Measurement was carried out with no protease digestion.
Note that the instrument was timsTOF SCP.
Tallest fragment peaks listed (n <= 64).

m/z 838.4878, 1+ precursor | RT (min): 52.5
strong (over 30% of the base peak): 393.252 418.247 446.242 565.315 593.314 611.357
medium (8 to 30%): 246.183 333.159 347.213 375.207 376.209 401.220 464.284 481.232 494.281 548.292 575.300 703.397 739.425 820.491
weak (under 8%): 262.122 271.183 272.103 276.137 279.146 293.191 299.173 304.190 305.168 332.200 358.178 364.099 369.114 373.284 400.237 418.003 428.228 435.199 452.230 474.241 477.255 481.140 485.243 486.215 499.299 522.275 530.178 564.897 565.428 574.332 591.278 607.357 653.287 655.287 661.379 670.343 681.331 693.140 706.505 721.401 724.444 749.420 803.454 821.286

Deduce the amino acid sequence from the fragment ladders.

For the precursor at m/z 838.4878 in charge state 1+, the neutral mass is 837.481 Da.

The y ladder begins at 19.018 (water plus a proton) and is read from the C-terminus:
y2 246.183: +227.165 = perhaps K + V (order unknown)
y3 393.252: +147.069 = F
y4 464.284: +71.032 = A
y5 611.357: +147.073 = F
y6 724.444: +113.087 = L/I
From the final y ion to the whole peptide (MH+): 114.04 = possibly N, or G + G

With a proton (1.007) as the starting point, the b ladder from the N-terminus reads:
b ion 375.207: +374.200 = residues not identified by this step
b ion 446.242: +71.035 = A
b ion 593.314: +147.072 = F
b ion 721.401: +128.087 = K
Spacing between the final b ion and MH+ minus water: 99.08 = V

Reading, N- to C-terminus: (114.04 Da)LFAFKV (unresolved stretches are given as masses). I and L are not distinguished.

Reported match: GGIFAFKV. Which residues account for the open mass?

114.04: GG, 114.043 by calculation
Total: 837.475 Da calculated, 837.481 Da from the precursor.

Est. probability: 99%
Peak assignments:
446.242: b5
593.314: b6
418.247: a5
393.252: y3
611.357: y5
565.315: a6
820.491: p-H2O
494.281: internal FAFK
464.284: y4
347.213: a4
246.183: y2
575.300: b6-H2O
375.207: b4
703.397: b7-H2O
724.444: y6
721.401: b7
428.228: b5-H2O
332.200: internal IFA